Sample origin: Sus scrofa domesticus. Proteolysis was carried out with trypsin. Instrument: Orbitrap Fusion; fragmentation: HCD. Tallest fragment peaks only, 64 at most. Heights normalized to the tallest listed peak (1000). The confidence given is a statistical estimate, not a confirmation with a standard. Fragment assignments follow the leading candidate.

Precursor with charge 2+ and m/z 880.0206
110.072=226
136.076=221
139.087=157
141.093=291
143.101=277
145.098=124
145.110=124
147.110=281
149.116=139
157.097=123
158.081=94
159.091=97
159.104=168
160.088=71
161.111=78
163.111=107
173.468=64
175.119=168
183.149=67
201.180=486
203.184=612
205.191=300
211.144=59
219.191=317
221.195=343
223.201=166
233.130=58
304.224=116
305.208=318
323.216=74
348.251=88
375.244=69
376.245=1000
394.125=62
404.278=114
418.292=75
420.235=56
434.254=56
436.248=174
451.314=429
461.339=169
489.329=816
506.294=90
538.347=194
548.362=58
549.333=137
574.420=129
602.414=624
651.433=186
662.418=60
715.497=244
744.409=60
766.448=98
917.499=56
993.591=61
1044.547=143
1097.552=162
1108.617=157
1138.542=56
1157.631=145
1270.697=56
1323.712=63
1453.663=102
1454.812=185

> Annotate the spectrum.
451.314: y1 +K[+304.2054] | 538.347: y2 +S | 651.433: y3 +L | 766.448: y4 +D | 1044.547: y6 +YD | 1157.631: y7 +I | 1270.697: y8 +I | 376.245: b1 +[+304.2054]-A | 489.329: b2 +L | 602.414: b3 +I | 715.497: b4 +I | 993.591: b6 +YD | 1108.617: b7 +D | 348.251: a1 | 461.339: a2 | 574.420: a3 | 394.125: YDD internal | 136.076: immonium Y

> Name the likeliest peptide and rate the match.
#1 [+304.2054]-ALIIYDDLSK[+304.2054]	99%